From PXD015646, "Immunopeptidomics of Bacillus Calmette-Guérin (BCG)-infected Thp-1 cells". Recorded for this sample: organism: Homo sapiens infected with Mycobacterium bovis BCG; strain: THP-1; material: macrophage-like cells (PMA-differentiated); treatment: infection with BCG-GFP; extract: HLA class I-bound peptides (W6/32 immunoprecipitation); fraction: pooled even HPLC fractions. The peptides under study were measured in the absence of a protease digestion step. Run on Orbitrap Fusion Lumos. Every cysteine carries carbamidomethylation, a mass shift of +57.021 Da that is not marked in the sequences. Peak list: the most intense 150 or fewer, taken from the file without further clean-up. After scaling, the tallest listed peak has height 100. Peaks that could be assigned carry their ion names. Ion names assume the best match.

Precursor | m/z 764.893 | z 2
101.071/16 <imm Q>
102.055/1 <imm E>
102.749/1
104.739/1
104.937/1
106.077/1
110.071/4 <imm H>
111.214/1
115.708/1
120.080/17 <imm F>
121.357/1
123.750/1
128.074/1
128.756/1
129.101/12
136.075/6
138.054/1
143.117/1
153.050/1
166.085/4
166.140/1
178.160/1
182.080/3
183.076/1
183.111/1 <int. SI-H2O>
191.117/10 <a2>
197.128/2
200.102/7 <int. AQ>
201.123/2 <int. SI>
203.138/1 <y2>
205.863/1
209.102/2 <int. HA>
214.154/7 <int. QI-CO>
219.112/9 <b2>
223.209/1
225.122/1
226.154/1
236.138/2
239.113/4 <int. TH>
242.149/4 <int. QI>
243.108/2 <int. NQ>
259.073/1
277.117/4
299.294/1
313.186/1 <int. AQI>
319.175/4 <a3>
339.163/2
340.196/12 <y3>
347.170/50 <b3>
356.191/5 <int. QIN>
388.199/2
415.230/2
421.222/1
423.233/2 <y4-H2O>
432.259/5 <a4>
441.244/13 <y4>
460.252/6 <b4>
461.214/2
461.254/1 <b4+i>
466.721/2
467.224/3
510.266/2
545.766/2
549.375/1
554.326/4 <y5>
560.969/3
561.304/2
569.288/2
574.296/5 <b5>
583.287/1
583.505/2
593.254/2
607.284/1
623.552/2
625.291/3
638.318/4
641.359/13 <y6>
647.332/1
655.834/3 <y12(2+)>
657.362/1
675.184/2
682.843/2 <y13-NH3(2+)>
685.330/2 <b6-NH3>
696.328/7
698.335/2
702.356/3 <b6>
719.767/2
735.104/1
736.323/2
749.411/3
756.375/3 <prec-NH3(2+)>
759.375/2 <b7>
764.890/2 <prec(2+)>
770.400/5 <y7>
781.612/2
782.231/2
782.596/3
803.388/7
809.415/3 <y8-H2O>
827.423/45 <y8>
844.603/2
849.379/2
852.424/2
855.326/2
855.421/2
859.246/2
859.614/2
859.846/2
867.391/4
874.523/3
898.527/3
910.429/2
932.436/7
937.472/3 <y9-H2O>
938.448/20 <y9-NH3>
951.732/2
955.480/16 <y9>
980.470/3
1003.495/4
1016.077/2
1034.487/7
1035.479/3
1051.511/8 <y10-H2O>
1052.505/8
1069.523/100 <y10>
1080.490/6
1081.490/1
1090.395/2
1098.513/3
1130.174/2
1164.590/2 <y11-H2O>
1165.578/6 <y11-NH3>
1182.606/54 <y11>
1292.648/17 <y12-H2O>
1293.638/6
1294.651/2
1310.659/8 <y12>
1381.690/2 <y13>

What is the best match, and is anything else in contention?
{"FAQINQGESITHAL": "99%"}

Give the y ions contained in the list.
y2, y3, y4, y5, y6, y7, y8, y9, y10, y11, y12 and y13.

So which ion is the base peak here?
m/z 1069.523 is due to y10, that is, the last 10 residues (NQGESITHAL), charge 1+.